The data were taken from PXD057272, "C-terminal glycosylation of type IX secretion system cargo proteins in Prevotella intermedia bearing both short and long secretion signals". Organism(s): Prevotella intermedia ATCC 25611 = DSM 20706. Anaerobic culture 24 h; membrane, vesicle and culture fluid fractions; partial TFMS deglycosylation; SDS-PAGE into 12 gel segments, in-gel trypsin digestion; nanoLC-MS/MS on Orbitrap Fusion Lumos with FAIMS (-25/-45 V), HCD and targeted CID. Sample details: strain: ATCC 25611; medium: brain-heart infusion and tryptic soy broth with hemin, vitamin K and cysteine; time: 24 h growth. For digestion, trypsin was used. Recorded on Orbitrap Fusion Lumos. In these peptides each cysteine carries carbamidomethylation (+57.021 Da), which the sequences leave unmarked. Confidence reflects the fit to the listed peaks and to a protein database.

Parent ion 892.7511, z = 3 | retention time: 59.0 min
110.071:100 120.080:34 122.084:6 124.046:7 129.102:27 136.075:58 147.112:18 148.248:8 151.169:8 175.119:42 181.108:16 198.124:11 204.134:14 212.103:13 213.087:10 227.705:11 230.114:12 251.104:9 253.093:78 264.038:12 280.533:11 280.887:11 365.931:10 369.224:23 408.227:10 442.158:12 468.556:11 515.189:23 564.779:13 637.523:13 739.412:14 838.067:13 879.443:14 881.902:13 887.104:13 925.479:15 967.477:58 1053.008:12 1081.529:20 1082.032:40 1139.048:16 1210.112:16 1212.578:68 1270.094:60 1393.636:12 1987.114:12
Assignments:
y(1) 175.119
y(10) 1393.636
y(15) 2+ 967.477
y(17) 2+ 1081.529
y(18) 2+ 1139.048
y(20) 2+ 1270.094
b(2) 253.093
b(4) 515.189
b(10) 1212.578
SY internal 251.104
immonium H 110.071
immonium F 120.080
immonium Y 136.075
y(17) 2+ iso1 1082.032
Peptide: HDFDIDALREAWYETSYLFER - probable, 90%
Modifications: none | Elemental formula: C123H170N30O38 | Mass error: +0.8 ppm | Explained intensity: 60% | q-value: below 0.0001 | Species: Prevotella intermedia | Residues whose order the peaks leave open: I5-D6, A7-E10, W12-E20